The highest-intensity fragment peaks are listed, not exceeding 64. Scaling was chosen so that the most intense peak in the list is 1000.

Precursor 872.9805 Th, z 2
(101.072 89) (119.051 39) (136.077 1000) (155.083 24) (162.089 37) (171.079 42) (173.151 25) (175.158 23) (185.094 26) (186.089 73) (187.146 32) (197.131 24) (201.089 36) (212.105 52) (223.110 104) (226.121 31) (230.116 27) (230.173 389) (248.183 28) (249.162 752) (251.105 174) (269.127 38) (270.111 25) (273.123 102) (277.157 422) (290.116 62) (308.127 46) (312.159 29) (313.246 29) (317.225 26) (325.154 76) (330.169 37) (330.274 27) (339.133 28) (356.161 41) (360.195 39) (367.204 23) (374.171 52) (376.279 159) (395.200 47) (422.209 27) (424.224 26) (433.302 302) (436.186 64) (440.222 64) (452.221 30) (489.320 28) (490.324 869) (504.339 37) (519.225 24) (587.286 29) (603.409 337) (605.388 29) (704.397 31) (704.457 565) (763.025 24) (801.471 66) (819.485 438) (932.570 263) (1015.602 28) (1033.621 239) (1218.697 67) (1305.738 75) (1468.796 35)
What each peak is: 101.072 -> Q immonium; 136.077 -> Y immonium; 186.089 -> int GQ; 212.105 -> int QT-H2O; 223.110 -> int YS-CO; 230.116 -> int QT; 230.173 -> tag ion; 249.162 -> a2; 251.105 -> int YS; 273.123 -> int SGQ; 277.157 -> b2; 290.116 -> int YSG-H2O; 308.127 -> int YSG; 312.159 -> int TLD-H2O; 330.169 -> int TLD; 374.171 -> int SGQT; 376.279 -> y1; 422.209 -> b3-H2O; 433.302 -> y2; 436.186 -> int YSGQ; 440.222 -> b3; 490.324 -> y3; 603.409 -> y4; 704.457 -> y5; 801.471 -> y6-H2O; 819.485 -> y6; 932.570 -> y7; 1015.602 -> y8-H2O; 1033.621 -> y8; 1218.697 -> y10; 1305.738 -> y11; 1468.796 -> y12
Ranked matches:
* YLYSGQTLDTLGGK[TMT6plex] (0.99)
Molecular formula: C76[13C]4H126N17[15N]O25 | Theoretical neutral mass: 1743.9246 Da | Mass error: +12.5 ppm | Bonds covered: 11 of 13 | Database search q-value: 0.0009 | Order not shown by the fragments: Y1-L2, G5-Q6

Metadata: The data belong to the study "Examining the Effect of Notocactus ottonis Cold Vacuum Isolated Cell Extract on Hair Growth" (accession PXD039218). Sample conditions: organism: Mus musculus; material: skin; treatment: vehicle (propylene glycol, ethanol, water); time: 1 week; fraction: 4. Cleavage enzyme: trypsin. Peptides were fragmented with HCD and the spectra were recorded on Q Exactive.